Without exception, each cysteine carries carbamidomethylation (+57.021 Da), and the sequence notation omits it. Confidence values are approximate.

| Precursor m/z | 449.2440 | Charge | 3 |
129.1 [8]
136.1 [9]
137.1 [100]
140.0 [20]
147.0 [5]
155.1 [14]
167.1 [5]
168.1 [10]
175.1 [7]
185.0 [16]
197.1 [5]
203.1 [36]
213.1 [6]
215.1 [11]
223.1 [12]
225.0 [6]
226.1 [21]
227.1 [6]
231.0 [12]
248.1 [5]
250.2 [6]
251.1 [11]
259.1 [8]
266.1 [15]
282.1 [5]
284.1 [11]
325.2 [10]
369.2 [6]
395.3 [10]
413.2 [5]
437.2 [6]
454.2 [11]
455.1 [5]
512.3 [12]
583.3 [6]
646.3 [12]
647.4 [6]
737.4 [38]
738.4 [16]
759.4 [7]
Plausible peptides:
  TEELK[+8.0142]PQVEEK[+8.0142] (very high)
Bond coverage: 7 of 10 | Source protein: Ras GTPase-activating protein-binding protein 2 (G3BP2, Q9UN86) | Location: 206-216 | Residues the ladder does not order: T1-E2, E3-L4, P6-Q7
Annotated peaks:
137.1	y1-H2O
155.1	y1
203.1	a2
213.1	b2-H2O
231.0	b2
266.1	y2-H2O
284.1	y2
369.2	y6^2
395.3	y3-H2O
413.2	y3
437.2	y7^2
512.3	y4
737.4	y6
738.4	y6 iso1

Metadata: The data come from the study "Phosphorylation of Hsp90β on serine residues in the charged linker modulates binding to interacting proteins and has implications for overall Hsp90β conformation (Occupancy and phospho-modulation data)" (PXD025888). Sample source (organism): Homo sapiens. Acquired on Orbitrap Fusion. Low-resolution MS/MS; allow 0.5 m/z on fragment masses.